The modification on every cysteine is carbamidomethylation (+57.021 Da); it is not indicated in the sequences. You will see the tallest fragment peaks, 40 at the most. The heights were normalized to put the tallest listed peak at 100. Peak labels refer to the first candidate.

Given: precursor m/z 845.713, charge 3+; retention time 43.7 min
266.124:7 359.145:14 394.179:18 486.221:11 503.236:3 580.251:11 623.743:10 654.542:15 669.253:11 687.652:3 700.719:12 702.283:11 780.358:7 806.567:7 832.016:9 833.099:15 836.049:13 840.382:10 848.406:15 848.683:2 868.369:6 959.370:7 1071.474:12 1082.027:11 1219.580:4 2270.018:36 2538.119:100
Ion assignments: 266.124 b2, 394.179 b3, 580.251 b5, 780.358 y14-NH3^2, 959.370 b8, 1071.474 y19^2, 2270.018 y20
Rank 1: HQQGETDYLTFCNHAGQCGIAK, 60% / anything else, 40%
Precursor neutral mass: 2534.117 Da

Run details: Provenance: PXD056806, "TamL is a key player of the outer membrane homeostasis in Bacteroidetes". The biological material was derived from Flavobacterium johnsoniae. The sample: medium: CYE medium. Cleaved with trypsin. MS instrument: timsTOF Pro.